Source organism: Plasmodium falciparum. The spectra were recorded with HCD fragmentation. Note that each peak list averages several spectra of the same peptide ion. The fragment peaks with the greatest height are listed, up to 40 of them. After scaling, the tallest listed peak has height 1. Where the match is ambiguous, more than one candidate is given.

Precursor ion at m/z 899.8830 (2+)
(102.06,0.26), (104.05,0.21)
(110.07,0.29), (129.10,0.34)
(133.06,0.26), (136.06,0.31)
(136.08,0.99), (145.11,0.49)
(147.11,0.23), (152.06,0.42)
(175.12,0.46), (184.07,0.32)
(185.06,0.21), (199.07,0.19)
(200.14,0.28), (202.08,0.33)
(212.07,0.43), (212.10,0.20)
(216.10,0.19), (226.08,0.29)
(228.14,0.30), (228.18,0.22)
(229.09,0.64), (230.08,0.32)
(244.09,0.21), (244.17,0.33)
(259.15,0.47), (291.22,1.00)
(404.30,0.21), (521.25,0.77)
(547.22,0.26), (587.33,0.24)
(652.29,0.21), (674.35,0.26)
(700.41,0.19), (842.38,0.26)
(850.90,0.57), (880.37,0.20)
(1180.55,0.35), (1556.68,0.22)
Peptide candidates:
1. (itraq4)-NFDMNNFTISS(ph)ER (possible, 40%)
2. (itraq4)-NFDMNNFTIS(ph)SER (unlikely, 35%)
3. (itraq4)-NFDMNNFT(ph)ISSER (unlikely, 20%)
Annotation under the best match:
- 102.06: E immonium
- 104.05: M immonium
- 145.11: tag ion
- 175.12: y1
- 259.15: b1
- 521.25: b3
- 652.29: b4
- 674.35: y6-H3PO4
- 850.90: parent-H3PO4++
- 880.37: b6
- 1180.55: y10-H3PO4